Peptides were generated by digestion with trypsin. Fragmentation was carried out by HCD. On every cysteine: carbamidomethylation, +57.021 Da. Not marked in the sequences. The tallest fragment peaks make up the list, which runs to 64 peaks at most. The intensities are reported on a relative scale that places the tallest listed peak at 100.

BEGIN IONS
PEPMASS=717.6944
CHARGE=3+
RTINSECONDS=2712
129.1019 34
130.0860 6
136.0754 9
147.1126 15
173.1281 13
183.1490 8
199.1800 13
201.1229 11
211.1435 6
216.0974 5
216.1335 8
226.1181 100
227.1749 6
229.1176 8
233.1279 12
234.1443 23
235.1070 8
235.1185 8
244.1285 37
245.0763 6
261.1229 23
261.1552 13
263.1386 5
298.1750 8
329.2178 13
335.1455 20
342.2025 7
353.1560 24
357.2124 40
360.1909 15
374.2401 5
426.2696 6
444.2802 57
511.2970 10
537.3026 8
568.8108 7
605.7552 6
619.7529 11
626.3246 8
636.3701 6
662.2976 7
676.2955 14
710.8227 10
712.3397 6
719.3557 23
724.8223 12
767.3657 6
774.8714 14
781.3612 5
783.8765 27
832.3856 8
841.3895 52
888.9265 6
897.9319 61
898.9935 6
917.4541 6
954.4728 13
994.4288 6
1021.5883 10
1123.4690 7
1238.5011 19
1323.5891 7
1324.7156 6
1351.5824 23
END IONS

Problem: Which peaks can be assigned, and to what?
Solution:
mz,ion
147.1126,y1 +K
234.1443,y2 +S
444.2802,y4 +PL
1021.5883,y10
511.2970,y10^2+
568.8108,y11^2+ +D
626.3246,y12^2+ +D
719.3557,y14^2+ +GE
783.8765,y15^2+ +E
841.3895,y16^2+ +D
897.9319,y17^2+ +I
954.4728,y18^2+ +I
244.1285,b2 +(carb)-SL
357.2124,b3 +I
129.1019,y1-H2O
130.0860,y1-NH3
426.2696,y4-H2O
774.8714,y15-H2O^2+
832.3856,y16-H2O^2+
888.9265,y17-H2O^2+
226.1181,b2-H2O
216.1335,a2
329.2178,a3
173.1281,internal LS-CO
183.1490,internal PL-CO
199.1800,internal LI-CO
201.1229,internal LS
211.1435,internal PL
227.1749,internal LI
229.1176,internal ID
235.1185,internal HP
245.0763,internal DE
298.1750,internal PLS
342.2025,internal IID

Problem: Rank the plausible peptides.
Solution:
1. (carb)-SLIIDEGEDDLGRGGHPLSK - 0.99

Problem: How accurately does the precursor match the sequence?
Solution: That is an error of +0.5 ppm, since the calculated m/z is 717.6941.

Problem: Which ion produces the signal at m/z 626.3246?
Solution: The peak at m/z 626.3246 belongs to y12^2+, i.e. the last 12 residues (DDLGRGGHPLSK), charge 2+.

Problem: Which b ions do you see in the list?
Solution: b2 and b3.